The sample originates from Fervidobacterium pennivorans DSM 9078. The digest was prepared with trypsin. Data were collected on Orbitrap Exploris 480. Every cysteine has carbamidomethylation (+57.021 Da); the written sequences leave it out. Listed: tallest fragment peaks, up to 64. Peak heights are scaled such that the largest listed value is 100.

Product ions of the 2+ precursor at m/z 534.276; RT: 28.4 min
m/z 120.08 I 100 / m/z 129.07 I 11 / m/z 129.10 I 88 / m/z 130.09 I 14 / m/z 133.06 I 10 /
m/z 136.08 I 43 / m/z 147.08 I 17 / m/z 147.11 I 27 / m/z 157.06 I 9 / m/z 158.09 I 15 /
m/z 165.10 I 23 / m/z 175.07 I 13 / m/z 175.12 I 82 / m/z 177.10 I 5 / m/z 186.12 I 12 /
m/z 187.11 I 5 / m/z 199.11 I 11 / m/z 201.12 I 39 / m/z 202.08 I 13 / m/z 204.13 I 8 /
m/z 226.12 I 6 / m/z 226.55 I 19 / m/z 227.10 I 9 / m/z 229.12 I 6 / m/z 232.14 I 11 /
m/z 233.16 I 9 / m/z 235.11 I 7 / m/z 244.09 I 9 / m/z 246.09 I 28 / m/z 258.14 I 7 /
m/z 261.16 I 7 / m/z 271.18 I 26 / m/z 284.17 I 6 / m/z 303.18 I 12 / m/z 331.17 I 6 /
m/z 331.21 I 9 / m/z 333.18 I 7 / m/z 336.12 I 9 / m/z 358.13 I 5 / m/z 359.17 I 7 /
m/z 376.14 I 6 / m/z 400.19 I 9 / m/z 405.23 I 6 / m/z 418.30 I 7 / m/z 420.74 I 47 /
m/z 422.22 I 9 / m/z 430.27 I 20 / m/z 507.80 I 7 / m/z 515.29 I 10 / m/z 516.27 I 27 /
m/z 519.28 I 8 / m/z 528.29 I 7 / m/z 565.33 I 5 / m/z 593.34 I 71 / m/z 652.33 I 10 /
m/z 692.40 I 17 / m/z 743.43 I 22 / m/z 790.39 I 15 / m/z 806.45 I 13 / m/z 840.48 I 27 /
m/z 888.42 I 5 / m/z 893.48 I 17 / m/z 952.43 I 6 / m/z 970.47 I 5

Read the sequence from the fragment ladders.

The precursor ion (m/z 534.276, charge 2+) has a neutral mass of 1066.537 Da.

y series, read from the C-terminus, beginning at water plus a proton (19.018):
y1 175.12: +156.10 = R
y2 232.14: +57.02 = G
y3 331.21: +99.07 = V
y4 430.27: +99.06 = V
y5 593.34: +163.07 = Y
y6 692.40: +99.06 = V
y7 806.45: +114.05 = N
y8 893.48: +87.03 = S
Going from the last y ion to the whole peptide (MH+): 174.06 = perhaps S + S

Here is the b series, read from the N-terminus and starting from a proton (1.007):
b2 175.07: +174.06 = perhaps S + S
b4 376.14: +201.07 = a gap (could be N + S, in either order)

Sequence with mass gaps: [174.06 Da]SNVYVVGR.

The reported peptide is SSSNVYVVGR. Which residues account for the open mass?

Gap 174.06 -> SS (174.064)
Total: 1066.541 Da calculated, 1066.537 Da from the precursor.

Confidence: firm
Marked peaks: 136.08: immonium Y, 147.08: a2, 157.06: b2-H2O, 158.09: y1-NH3, 175.07: b2, 175.12: y1, 232.14: y2, 244.09: b3-H2O, 331.21: y3, 358.13: b4-H2O, 376.14: b4, 430.27: y4, 593.34: y5, 692.40: y6, 806.45: y7, 893.48: y8